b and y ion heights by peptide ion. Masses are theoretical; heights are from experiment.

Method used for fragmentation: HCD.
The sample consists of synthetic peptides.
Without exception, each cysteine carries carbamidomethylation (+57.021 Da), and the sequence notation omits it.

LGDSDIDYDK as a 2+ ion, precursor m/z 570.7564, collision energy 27
mz[147.113] = 4 y1
mz[171.113] = 28 b2
mz[262.140] = 8 y2
mz[286.140] = 16 b3
mz[373.172] = 4 b4
mz[425.203] = 12 y3
mz[485.704] = 1 y8(2+)
mz[488.199] = 8 b5
mz[540.230] = 20 y4
mz[601.283] = 2 b6
mz[653.314] = 15 y5
mz[716.310] = 3 b7
mz[768.341] = 16 y6
mz[855.373] = 32 y7
mz[879.373] = 1 b8
mz[970.400] = 51 y8
mz[1027.422] = 100 y9

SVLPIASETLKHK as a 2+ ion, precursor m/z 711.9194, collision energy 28
mz[147.113] = 4 y1
mz[187.108] = 27 b2
mz[284.172] = 7 y2
mz[300.192] = 12 b3
mz[397.245] = 2 b4
mz[412.267] = 1 y3
mz[562.327] = 100 y10(2+)
mz[618.869] = 41 y11(2+)
mz[626.398] = 4 y5
mz[842.473] = 9 y7
mz[913.510] = 14 y8
mz[1026.594] = 6 y9
mz[1123.647] = 47 y10
mz[1236.731] = 3 y11

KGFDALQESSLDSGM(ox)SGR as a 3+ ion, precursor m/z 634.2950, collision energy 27
mz[175.119] = 3 y1
mz[232.140] = 4 y2
mz[262.118] = 2 y5(2+)
mz[305.634] = 6 y6(2+)
mz[316.674] = 4 b6(2+)
mz[319.172] = 11 y3
mz[333.192] = 2 b3
mz[363.148] = 3 y7(2+)
mz[380.703] = 11 b7(2+)
mz[419.690] = 6 y8(2+)
mz[445.224] = 17 b8(2+)
mz[448.219] = 5 b4
mz[463.206] = 3 y9(2+)
mz[466.208] = 7 y4
mz[488.740] = 5 b9(2+)
mz[506.722] = 2 y10(2+)
mz[519.256] = 16 b5
mz[523.229] = 35 y5
mz[588.798] = 1 b11(2+)
mz[610.261] = 51 y6
mz[632.340] = 40 b6
mz[646.312] = 3 b12(2+)
mz[689.828] = 1 b13(2+)
mz[725.288] = 100 y7
mz[760.399] = 29 b7
mz[838.372] = 22 y8
mz[889.441] = 24 b8
mz[925.404] = 15 y9
mz[976.473] = 11 b9
mz[1012.436] = 9 y10
mz[1063.505] = 21 b10
mz[1141.479] = 4 y11
mz[1176.589] = 3 b11

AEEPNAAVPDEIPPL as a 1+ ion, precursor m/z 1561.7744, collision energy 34
mz[201.087] = 3 b2
mz[229.155] = 26 y2
mz[326.207] = 100 y3
mz[330.130] = 5 b3
mz[439.292] = 1 y4
mz[541.225] = 3 b5
mz[612.262] = 10 b6
mz[683.299] = 15 b7
mz[780.414] = 2 y7
mz[782.368] = 14 b8
mz[1123.490] = 1 b11
mz[1236.574] = 1 b12

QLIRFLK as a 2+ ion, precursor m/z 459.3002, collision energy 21
mz[147.113] = 79 y1
mz[242.150] = 32 b2
mz[260.197] = 8 y2
mz[329.705] = 8 b5(2+)
mz[355.234] = 5 b3
mz[386.247] = 42 b6(2+)
mz[395.271] = 6 y6(2+)
mz[407.265] = 11 y3
mz[511.335] = 7 b4
mz[563.366] = 26 y4
mz[658.404] = 18 b5
mz[676.450] = 100 y5
mz[771.488] = 93 b6

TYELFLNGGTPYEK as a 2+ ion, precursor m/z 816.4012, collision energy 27
mz[147.113] = 8 y1
mz[265.118] = 73 b2
mz[276.155] = 10 y2
mz[394.161] = 100 b3
mz[439.219] = 5 y3
mz[489.748] = 1 y9(2+)
mz[507.245] = 34 b4
mz[536.271] = 93 y4
mz[563.282] = 4 y10(2+)
mz[619.824] = 2 y11(2+)
mz[637.319] = 11 y5
mz[654.313] = 17 b5
mz[684.346] = 3 y12(2+)
mz[694.341] = 13 y6
mz[751.362] = 56 y7
mz[765.877] = 1 y13(2+)
mz[767.397] = 8 b6
mz[865.405] = 96 y8
mz[881.440] = 2 b7
mz[938.462] = 3 b8
mz[978.489] = 93 y9
mz[995.483] = 1 b9
mz[1096.531] = 3 b10
mz[1125.557] = 99 y10
mz[1238.642] = 43 y11
mz[1356.647] = 1 b12
mz[1367.684] = 37 y12
mz[1530.747] = 1 y13

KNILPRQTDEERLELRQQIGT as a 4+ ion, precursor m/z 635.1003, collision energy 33
mz[120.066] = 6 y1
mz[177.087] = 1 y2
mz[243.145] = 2 b2
mz[356.229] = 1 b3
mz[469.313] = 2 b4
mz[598.325] = 2 b10(2+)
mz[671.875] = 16 y11(2+)
mz[690.363] = 18 y17(3+)
mz[707.391] = 2 b17(3+)
mz[728.057] = 16 y18(3+)
mz[736.397] = 12 y12(2+)
mz[765.752] = 35 y19(3+)
mz[793.910] = 3 y13(2+)
mz[803.766] = 100 y20(3+)
mz[815.473] = 3 y7
mz[844.434] = 3 y14(2+)
mz[908.463] = 3 y15(2+)

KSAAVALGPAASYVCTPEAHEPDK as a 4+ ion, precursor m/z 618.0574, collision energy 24
mz[147.113] = 3 y1
mz[264.661] = 3 b6(2+)
mz[321.203] = 11 b7(2+)
mz[349.713] = 20 b8(2+)
mz[358.208] = 3 b4
mz[359.193] = 9 y3
mz[398.240] = 11 b9(2+)
mz[433.758] = 10 b10(2+)
mz[457.277] = 13 b5
mz[461.717] = 8 y8(2+)
mz[469.277] = 7 b11(2+)
mz[482.550] = 2 y12(3+)
mz[488.235] = 2 y4
mz[511.561] = 3 y13(3+)
mz[512.241] = 5 y9(2+)
mz[512.793] = 2 b12(2+)
mz[528.314] = 60 b6
mz[591.270] = 100 y16(3+)
mz[592.256] = 29 y10(2+)
mz[610.277] = 47 y17(3+)
mz[625.294] = 2 y5
mz[641.398] = 28 b7
mz[641.790] = 26 y11(2+)
mz[647.972] = 4 y18(3+)
mz[698.420] = 51 b8
mz[723.322] = 23 y12(2+)
mz[728.353] = 3 y21(3+)
mz[766.838] = 41 y13(2+)
mz[802.357] = 33 y14(2+)
mz[837.875] = 14 y15(2+)
mz[866.509] = 8 b10
mz[886.401] = 26 y16(2+)
mz[914.912] = 18 y17(2+)
mz[922.427] = 12 y8
mz[937.547] = 3 b11
mz[1023.474] = 4 y9
mz[1183.505] = 4 y10

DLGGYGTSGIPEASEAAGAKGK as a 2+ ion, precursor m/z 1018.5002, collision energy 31
mz[147.113] = 1 y1
mz[204.134] = 4 y2
mz[229.118] = 3 b2
mz[286.140] = 2 b3
mz[332.229] = 5 y3
mz[343.161] = 10 b4
mz[403.266] = 2 y4
mz[460.288] = 9 y5
mz[506.225] = 6 b5
mz[531.325] = 8 y6
mz[558.288] = 4 y12(2+)
mz[563.246] = 4 b6
mz[602.362] = 7 y7
mz[614.830] = 1 y13(2+)
mz[664.294] = 4 b7
mz[686.857] = 1 y15(2+)
mz[731.405] = 3 y8
mz[751.326] = 2 b8
mz[765.892] = 2 y17(2+)
mz[808.347] = 7 b9
mz[818.437] = 7 y9
mz[847.423] = 3 y18(2+)
mz[875.934] = 2 y19(2+)
mz[889.474] = 7 y10
mz[904.445] = 7 y20(2+)
mz[921.431] = 6 b10
mz[960.987] = 1 y21(2+)
mz[1018.484] = 37 b11
mz[1018.516] = 37 y11
mz[1115.569] = 100 y12
mz[1228.653] = 4 y13
mz[1285.675] = 10 y14
mz[1372.707] = 10 y15
mz[1434.638] = 1 b15
mz[1473.754] = 4 y16
mz[1530.776] = 9 y17
mz[1693.839] = 1 y18
mz[1807.882] = 1 y20

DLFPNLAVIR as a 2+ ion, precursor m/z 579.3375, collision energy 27
mz[175.119] = 1 y1
mz[229.118] = 38 b2
mz[288.203] = 2 y2
mz[343.221] = 1 y6(2+)
mz[376.187] = 8 b3
mz[387.271] = 3 y3
mz[391.748] = 54 y7(2+)
mz[458.309] = 6 y4
mz[465.282] = 42 y8(2+)
mz[473.239] = 1 b4
mz[571.393] = 4 y5
mz[587.282] = 1 b5
mz[685.436] = 6 y6
mz[700.366] = 1 b6
mz[782.488] = 100 y7
mz[929.557] = 12 y8

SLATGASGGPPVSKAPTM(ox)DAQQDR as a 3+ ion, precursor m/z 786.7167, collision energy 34
mz[175.119] = 34 y1
mz[201.123] = 100 b2
mz[272.160] = 50 b3
mz[539.235] = 14 y9(2+)
mz[617.300] = 45 y5
mz[638.801] = 15 y11(2+)
mz[732.327] = 19 y6
mz[780.378] = 25 y14(2+)
mz[828.904] = 74 y15(2+)
mz[857.415] = 26 y16(2+)
mz[885.926] = 64 y17(2+)
mz[929.442] = 40 y18(2+)
mz[993.471] = 46 y20(2+)
mz[1043.995] = 18 y21(2+)
mz[1077.463] = 79 y9
mz[1079.513] = 24 y22(2+)
mz[1148.500] = 22 y10

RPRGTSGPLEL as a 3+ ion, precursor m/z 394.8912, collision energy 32
mz[132.102] = 47 y1
mz[205.635] = 1 b3(2+)
mz[234.146] = 1 b4(2+)
mz[254.161] = 1 b2
mz[261.145] = 1 y2
mz[284.669] = 1 b5(2+)
mz[328.185] = 2 b6(2+)
mz[356.696] = 100 b7(2+)
mz[405.222] = 59 b8(2+)
mz[410.262] = 1 b3
mz[461.764] = 68 b9(2+)
mz[471.281] = 1 y4
mz[526.286] = 58 b10(2+)
mz[655.363] = 1 b6
mz[712.385] = 5 b7
mz[809.438] = 2 b8
mz[922.522] = 1 b9

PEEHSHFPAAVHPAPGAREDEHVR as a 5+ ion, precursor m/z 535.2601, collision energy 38
mz[175.119] = 21 y1
mz[227.103] = 9 b2
mz[274.187] = 4 y2
mz[356.145] = 3 b3
mz[359.151] = 8 b6(2+)
mz[389.195] = 5 y10(3+)
mz[411.246] = 6 y3
mz[432.685] = 9 b7(2+)
mz[490.911] = 6 y13(3+)
mz[493.204] = 6 b4
mz[503.241] = 5 b14(3+)
mz[516.730] = 13 b9(2+)
mz[534.763] = 20 y9(2+)
mz[540.289] = 10 y4
mz[552.249] = 18 b10(2+)
mz[580.236] = 6 b5
mz[583.289] = 63 y10(2+)
mz[603.643] = 10 y17(3+)
mz[618.808] = 19 y11(2+)
mz[655.316] = 8 y5
mz[667.334] = 100 y12(2+)
mz[717.295] = 6 b6
mz[735.863] = 14 y13(2+)
mz[785.398] = 7 y14(2+)
mz[864.363] = 10 b7
mz[904.961] = 5 y17(2+)
mz[1202.559] = 6 b11

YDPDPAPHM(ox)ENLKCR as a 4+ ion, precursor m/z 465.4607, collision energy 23
mz[279.098] = 32 b2
mz[400.859] = 8 y9(3+)
mz[456.889] = 56 y11(3+)
mz[463.245] = 1 y3
mz[491.177] = 2 b4
mz[495.231] = 4 y12(3+)
mz[527.582] = 100 y13(3+)
mz[552.258] = 2 y8(2+)
mz[565.924] = 11 y14(3+)
mz[588.230] = 1 b5
mz[600.784] = 22 y9(2+)
mz[636.303] = 3 y10(2+)
mz[684.829] = 56 y11(2+)
mz[742.343] = 7 y12(2+)